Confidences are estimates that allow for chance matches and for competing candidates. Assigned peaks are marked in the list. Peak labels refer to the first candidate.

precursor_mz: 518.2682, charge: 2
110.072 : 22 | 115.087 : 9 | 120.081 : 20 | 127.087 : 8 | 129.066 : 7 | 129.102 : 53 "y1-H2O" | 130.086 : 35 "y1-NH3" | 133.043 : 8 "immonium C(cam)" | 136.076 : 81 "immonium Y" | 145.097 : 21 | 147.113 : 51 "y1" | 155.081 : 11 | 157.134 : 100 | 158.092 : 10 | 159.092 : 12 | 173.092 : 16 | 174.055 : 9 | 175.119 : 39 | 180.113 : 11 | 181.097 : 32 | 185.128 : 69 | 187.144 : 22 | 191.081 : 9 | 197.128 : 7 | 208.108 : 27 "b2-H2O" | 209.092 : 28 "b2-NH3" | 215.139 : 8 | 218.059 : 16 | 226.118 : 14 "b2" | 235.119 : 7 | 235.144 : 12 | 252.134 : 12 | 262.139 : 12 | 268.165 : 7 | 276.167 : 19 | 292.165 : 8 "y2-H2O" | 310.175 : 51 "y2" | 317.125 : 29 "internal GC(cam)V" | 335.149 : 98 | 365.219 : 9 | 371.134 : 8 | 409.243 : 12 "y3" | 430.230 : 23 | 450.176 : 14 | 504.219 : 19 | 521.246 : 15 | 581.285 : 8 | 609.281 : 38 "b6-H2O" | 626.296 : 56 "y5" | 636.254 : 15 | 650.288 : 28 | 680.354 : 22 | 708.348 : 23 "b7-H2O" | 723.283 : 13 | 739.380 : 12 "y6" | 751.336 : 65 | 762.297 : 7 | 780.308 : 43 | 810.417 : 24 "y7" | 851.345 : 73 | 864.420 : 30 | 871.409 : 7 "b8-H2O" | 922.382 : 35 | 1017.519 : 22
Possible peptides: {"QPALGC(cam)VYK": 0.99}
Mods: carbamidomethylation on C6; Chemical formula: C46H74N12O13S; Monoisotopic mass: 1034.5219 Da; Intensity explained: 34%; Backbone bonds with an ion: 6 of 8; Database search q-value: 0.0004; Precursor neutral mass: 1034.522 Da; Stretches of unproven order: Q1-P2, G5-C6

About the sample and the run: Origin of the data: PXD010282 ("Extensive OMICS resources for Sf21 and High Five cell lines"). The study's record names Spodoptera frugiperda and Trichoplusia ni. Sample conditions: strain: Sf21; material: cells; extract: tryptic peptides, high pH reversed-phase prefractionated; method: MaxQuant Andromeda peak list, HCD FTMS. Enzyme used for proteolysis: trypsin. The software merged each recognised isotope cluster into one peak at charge 1.